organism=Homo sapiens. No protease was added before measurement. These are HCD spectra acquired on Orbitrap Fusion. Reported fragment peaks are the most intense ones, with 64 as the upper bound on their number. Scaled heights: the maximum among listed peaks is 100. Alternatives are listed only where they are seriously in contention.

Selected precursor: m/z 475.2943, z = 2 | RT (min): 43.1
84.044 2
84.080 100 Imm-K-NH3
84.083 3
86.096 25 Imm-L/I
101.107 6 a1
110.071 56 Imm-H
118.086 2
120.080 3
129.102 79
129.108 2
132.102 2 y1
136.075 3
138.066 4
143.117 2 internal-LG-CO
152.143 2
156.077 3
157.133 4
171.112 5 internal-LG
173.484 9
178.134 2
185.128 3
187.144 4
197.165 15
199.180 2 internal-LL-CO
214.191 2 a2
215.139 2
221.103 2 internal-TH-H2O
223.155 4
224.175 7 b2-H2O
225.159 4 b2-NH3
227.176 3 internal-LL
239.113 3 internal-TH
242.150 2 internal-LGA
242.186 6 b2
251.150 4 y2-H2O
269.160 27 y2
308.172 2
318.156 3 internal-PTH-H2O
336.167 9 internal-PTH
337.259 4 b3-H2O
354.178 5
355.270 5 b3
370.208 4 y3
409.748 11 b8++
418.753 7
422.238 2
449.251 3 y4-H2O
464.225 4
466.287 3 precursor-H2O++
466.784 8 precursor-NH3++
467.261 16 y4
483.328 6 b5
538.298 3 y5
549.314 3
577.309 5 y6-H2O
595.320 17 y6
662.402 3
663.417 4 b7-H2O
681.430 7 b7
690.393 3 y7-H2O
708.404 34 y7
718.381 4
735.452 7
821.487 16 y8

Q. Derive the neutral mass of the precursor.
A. The neutral mass is 948.574 Da, from (m/z − 1.00728) × 2.

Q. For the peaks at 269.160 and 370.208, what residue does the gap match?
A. The peaks are 101.048 apart, matching threonine (T) with residue mass 101.048.

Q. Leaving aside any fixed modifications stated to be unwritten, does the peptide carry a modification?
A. None.

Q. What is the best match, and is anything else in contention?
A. KLLGAPTHI (confidence 0.99)

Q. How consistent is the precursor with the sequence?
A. m/z calculated: 475.2951. Resulting error: -1.7 ppm.

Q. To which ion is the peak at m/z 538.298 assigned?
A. m/z 538.298 is labelled y5, which refers to the last 5 residues (APTHI), charge 1+.

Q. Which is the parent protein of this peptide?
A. Mediator of RNA polymerase II transcription subunit 14 (MED14, O60244), residues 1304 to 1312.

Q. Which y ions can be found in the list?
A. y1, y2, y3, y4, y5, y6, y7 and y8.